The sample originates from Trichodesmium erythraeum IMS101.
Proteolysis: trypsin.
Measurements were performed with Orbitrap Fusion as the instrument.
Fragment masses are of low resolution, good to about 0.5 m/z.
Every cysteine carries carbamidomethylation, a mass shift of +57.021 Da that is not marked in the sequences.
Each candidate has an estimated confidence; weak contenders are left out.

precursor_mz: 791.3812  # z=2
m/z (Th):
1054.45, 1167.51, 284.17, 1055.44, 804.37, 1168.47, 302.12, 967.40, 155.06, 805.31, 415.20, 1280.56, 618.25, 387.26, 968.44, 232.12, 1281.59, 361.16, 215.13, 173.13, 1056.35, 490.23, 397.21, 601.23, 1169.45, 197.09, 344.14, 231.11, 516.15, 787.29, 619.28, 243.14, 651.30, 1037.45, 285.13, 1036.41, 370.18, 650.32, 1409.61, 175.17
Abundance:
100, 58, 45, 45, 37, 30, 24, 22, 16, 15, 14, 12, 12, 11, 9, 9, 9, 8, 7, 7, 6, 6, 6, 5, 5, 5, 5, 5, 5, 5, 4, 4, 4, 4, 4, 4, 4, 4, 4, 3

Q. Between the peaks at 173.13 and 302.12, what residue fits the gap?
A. Peak-to-peak difference 128.99; matches glutamate (E), residue mass 129.04.

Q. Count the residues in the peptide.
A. Peptide length = 13 residues.

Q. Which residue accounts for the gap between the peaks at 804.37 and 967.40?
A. It works out to 163.03, which fits tyrosine (Y) (residue mass 163.06).

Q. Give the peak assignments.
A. y1 175.17; y2 232.12; y3 361.16; y4 490.23; y5 618.25; y6 804.37; y7 967.40; y8 1054.45; y9 1167.51; y10 1280.56; y11 1409.61; b2 173.13; b3 302.12; b4 415.20; y2-NH3 215.13; y3-NH3 344.14; y5-NH3 601.23; y6-NH3 787.29; y8-H2O 1036.41; y8-NH3 1037.45; b2-H2O 155.06; b3-H2O 284.17; b4-H2O 397.21; a4 387.26; y5 isotope 619.28; y6 isotope 805.31; y7 isotope 968.44; y8 isotope 1055.44; y9 isotope 1168.47; y10 isotope 1281.59

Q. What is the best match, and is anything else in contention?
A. ATEIISYWQEEGR
Probability correct: 99%

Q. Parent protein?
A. Probable small ribosomal subunit protein cS23 (Tery_3451, Q10YY1), residues 67 to 79.

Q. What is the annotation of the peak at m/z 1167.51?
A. The identity of the m/z 1167.51 peak is y9: the last 9 residues (ISYWQEEGR), charge 1+.

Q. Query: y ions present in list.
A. y1, y2, y3, y4, y5, y6, y7, y8, y9, y10 and y11.

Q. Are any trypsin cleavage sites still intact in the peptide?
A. Zero missed sites.